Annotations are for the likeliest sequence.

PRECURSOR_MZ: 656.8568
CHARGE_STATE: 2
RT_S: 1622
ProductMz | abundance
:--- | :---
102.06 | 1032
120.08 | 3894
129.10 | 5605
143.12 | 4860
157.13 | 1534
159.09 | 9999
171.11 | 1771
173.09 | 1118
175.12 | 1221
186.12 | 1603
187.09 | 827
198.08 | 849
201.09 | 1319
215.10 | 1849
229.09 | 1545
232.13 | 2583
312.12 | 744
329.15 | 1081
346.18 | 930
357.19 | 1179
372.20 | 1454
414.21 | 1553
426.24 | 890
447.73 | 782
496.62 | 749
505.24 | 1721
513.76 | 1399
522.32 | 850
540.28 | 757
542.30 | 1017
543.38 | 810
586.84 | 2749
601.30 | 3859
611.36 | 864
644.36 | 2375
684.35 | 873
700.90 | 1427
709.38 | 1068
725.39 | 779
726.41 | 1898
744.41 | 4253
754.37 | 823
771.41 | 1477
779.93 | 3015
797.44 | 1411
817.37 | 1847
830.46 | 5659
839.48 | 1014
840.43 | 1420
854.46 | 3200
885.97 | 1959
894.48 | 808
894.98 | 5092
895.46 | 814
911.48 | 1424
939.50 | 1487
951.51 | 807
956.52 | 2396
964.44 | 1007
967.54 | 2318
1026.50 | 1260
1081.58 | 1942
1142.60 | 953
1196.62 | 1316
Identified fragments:
143.12 a2+
159.09 Imm-W
171.11 b2+
215.10 y2-NH3+
232.13 y2+
329.15 y3-NH3+
346.18 y3+
357.19 b3+
372.20 int WGK
414.21 b4+
426.24 int PTNI
540.28 int PTNIN
754.37 y7-NH3+
771.41 y7+
854.46 b8+
939.50 y9-NH3+
956.52 y9+
967.54 b9+
1081.58 b10+
1142.60 y10+
Match: GLWGKPTNINNV (prob. 80%); alternatively GLWGKPTNLNNV (prob. 20%)
The sequence fits with Ile and with Leu.

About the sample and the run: The biological source of the sample is Desulfofundulus sp. TPOSR. Conditions of this sample: strain: TPOSR (DSM 110707); genome: GCF_011393055.1; material: cells; treatment: lactate (20 mM) as electron donor; time: mid-exponential phase. The digestion used trypsin. Fragment spectra were generated by HCD and measured on Orbitrap Exploris 480.